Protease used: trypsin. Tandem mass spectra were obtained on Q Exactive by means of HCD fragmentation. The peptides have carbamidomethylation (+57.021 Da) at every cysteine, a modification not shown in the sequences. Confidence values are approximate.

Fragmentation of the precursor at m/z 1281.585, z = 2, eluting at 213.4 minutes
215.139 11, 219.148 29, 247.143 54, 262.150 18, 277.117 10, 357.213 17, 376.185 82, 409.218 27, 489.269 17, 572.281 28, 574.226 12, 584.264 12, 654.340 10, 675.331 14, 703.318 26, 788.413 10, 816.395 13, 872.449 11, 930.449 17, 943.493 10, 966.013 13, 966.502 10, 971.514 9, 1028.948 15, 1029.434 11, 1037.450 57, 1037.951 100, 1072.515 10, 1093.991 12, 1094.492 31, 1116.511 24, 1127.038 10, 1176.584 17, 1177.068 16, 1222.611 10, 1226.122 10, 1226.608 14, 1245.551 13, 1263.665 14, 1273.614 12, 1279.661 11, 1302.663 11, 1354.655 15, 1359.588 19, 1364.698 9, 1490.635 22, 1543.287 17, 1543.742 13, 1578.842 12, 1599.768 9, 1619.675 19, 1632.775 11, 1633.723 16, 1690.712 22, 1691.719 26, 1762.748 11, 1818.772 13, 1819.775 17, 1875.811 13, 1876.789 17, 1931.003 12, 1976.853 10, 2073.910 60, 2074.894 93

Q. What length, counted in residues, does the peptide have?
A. It contains 23 residues.

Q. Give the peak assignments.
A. 703.318 = y5 | 930.449 = y7 +NL | 1116.511 = y9 +GE | 1245.551 = y10 +E | 1359.588 = y11 +N | 1490.635 = y12 +M | 1619.675 = y13 +E | 1690.712 = y14 +A | 1818.772 = y16 +GA | 1976.853 = y18 +TG | 2073.910 = y19 +P | 1037.450 = y19^2 | 1093.991 = y20^2 +L | 247.143 = b2 +VF | 376.185 = b3 +E | 489.269 = b4 +L | 872.449 = b9 | 943.493 = b10 +A | 219.148 = a2 | 277.117 = internal-FE | 1037.951 = y19^2 iso1 | 1094.492 = y20^2 iso1 | 1691.719 = y14 iso1 | 1819.775 = y16 iso1

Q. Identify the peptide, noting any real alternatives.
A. {"VFELPTGGAAEMNEGENLM[+15.9949]YFAR": "98%"}

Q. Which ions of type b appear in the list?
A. b2, b3, b4, b9 and b10.

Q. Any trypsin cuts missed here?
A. No missed cleavages.